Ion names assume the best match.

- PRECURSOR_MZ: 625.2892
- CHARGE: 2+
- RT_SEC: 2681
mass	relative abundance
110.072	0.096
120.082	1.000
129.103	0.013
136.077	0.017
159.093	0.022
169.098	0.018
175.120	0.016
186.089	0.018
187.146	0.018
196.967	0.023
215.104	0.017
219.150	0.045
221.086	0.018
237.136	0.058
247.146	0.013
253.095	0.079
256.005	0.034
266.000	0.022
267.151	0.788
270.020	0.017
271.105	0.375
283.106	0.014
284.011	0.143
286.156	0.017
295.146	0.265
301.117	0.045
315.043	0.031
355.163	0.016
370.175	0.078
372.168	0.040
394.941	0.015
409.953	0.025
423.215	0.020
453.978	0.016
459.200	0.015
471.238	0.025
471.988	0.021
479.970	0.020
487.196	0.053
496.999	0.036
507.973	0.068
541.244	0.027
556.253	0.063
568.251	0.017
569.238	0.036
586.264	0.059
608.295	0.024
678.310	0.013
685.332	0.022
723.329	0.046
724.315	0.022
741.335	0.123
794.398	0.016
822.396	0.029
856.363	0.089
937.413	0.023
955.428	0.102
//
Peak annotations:
271.105	y2 +HD
370.175	y3 +V
556.253	y4 +W
741.335	y6 +GQ
856.363	y7 +D
955.428	y8 +V
295.146	b2 +FF
253.095	y2-H2O
723.329	y6-H2O
724.315	y6-NH3
937.413	y8-H2O
267.151	a2
186.089	internal GQ
215.104	internal VD
219.150	internal FV-CO
237.136	internal VH
247.146	internal FV
286.156	internal WV
301.117	internal DGQ
372.168	internal GQW
423.215	internal WVH
471.238	internal GQWV
487.196	internal DGQW
110.072	H immonium
120.082	F immonium
159.093	W immonium
Peptide call: FFVDGQWVHD (99%)
Formula: C60H76N14O16
Precursor error: +6.0 ppm
Intensity explained: 80%
Cleavages seen: 6 of 9
Source protein: 5'-AMP-activated protein kinase subunit beta-2 (PRKAB2, O43741)
Location: 127-136
Neutral mass: 1248.564 Da
Residues the ladder does not order: G5-Q6, H9-D10

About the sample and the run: organism=Homo sapiens. MS2 fragmentation method: HCD.